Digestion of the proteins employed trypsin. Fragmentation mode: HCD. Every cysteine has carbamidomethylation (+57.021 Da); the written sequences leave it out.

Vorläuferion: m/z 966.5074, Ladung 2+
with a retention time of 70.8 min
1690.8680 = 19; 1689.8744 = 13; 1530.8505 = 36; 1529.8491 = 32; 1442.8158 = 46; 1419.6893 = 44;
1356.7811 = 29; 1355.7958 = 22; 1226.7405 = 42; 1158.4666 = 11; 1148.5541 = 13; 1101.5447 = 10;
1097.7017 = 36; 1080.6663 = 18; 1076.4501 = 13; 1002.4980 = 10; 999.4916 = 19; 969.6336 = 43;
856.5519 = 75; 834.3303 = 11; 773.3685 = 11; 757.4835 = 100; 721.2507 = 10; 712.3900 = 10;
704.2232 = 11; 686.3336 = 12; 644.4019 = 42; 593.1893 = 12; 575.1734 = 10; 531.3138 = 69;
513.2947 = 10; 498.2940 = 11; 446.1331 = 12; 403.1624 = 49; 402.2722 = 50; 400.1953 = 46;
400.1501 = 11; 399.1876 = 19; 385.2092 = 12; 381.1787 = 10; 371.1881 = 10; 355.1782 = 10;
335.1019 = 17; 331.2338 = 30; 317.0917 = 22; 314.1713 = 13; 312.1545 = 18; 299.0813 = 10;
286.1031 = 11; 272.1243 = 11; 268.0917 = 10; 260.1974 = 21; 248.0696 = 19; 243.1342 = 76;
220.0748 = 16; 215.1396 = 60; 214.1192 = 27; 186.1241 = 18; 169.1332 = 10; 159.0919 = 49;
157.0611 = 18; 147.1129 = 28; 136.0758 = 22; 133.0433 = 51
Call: LECSSEEQLVLIEAALK
Estimated probability: 0.99
PTMs: only the fixed ones | Formula: C83H142N20O30S | Precursor mass error: +4.2 ppm | Cleavages seen: 15 of 16 | Precursor neutral mass: 1931.000 Da
Marked peaks: 133.04 -> immonium C(cam), 147.11 -> y1, 215.14 -> a2, 220.07 -> int. CS-28, 243.13 -> b2, 248.07 -> int. CS, 260.20 -> y2, 272.12 -> int. EAA, 314.17 -> int. IEA, 317.09 -> int. CSS-18, 331.23 -> y3, 335.10 -> int. CSS, 385.21 -> int. IEAA, 402.27 -> y4, 403.16 -> b3, 531.31 -> y5, 644.40 -> y6, 757.48 -> y7, 856.55 -> y8, 969.63 -> y9, 1076.45 -> b9, 1080.67 -> y10-17, 1097.70 -> y10, 1226.74 -> y11, 1355.80 -> y12, 1442.82 -> y13, 1529.85 -> y14, 1530.85 -> y14 13C, 1689.87 -> y15, 1690.87 -> y15 13C